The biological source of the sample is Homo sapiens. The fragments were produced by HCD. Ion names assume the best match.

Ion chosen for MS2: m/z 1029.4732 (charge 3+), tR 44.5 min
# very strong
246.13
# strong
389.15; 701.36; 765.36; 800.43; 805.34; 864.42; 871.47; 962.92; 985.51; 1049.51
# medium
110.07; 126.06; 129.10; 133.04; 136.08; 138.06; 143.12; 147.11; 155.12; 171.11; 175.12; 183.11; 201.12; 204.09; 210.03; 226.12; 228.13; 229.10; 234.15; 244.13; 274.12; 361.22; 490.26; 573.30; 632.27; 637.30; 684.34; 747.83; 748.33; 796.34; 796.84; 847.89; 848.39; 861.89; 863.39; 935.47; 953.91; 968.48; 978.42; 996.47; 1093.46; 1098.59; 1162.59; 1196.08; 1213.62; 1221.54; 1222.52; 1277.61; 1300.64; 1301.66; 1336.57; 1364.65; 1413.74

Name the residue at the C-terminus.
Arginine [R].

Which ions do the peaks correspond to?
175.12 y(1)
361.22 y(3)
490.26 y(4)
637.30 y(5)
765.36 y(6)
864.42 y(7)
935.47 y(8)
1049.51 y(9)
1162.59 y(10)
1277.61 y(11)
1364.65 y(12)
274.12 b(2)
389.15 b(3)
632.27 b(5)
747.83 b(12)++
805.34 b(13)++
861.89 b(14)++
962.92 b(16)++
573.30 y(5)-CH4SO
701.36 y(6)-CH4SO
748.33 y(6)-NH3
800.43 y(7)-CH4SO
871.47 y(8)-CH4SO
985.51 y(9)-CH4SO
1098.59 y(10)-CH4SO
1213.62 y(11)-CH4SO
1300.64 y(12)-CH4SO
1413.74 y(13)-CH4SO
796.34 b(13)-H2O++
796.84 b(13)-NH3++
953.91 b(16)-H2O++
133.04 a(1)
246.13 a(2)
143.12 internal-AV-CO
171.11 internal-AV
183.11 internal-LS-H2O
201.12 internal-LS
228.13 internal-LN
244.13 internal-DK
136.08 imm(Y)

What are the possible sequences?
C[+57.0215]LDKDALRDEYDDLSDLNAVQM[+15.9949]ESVR [99%]

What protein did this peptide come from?
Membrane-associated progesterone receptor component 2 (PGRMC2, O15173), residues 159 to 184.